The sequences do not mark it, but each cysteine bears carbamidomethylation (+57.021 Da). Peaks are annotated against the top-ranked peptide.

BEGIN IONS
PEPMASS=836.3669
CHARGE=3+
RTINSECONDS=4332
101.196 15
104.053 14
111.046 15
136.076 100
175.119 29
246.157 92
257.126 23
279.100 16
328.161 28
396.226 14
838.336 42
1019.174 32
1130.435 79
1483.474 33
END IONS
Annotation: {"Imm-Y": 136.076, "y2": 246.157, "y8": 1130.435, "y6": 838.336, "y1": 175.119, "b4": 328.161, "b3": 257.126, "internal YD": 279.100, "Imm-M": 104.053}
Top hit: AANALGLYDMSGNVYEMCWDAR (probable)
PTMs: only the fixed ones
Molecular formula: C107H159N29O35S3
Calculated monoisotopic mass: 2506.0716 Da
Mass error: +2.9 ppm
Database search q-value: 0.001
Source protein: Sulfatase-modifying factor enzyme-like domain-containing protein (HMPREF9195_00570, A0AA87TFT5)
Position in protein: 572-593
Measured neutral mass: 2506.079 Da
Residues the ladder does not order: A1-N3, L5-V14, Y15-E16, M17-D20

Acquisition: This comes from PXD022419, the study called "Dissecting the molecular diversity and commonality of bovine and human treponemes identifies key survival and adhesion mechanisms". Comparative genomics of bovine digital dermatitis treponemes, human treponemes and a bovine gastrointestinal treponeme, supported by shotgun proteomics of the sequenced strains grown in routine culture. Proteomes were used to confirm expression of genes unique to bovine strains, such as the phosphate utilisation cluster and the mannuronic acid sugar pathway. The proteins were cleaved with trypsin. The instrument used was Q Exactive.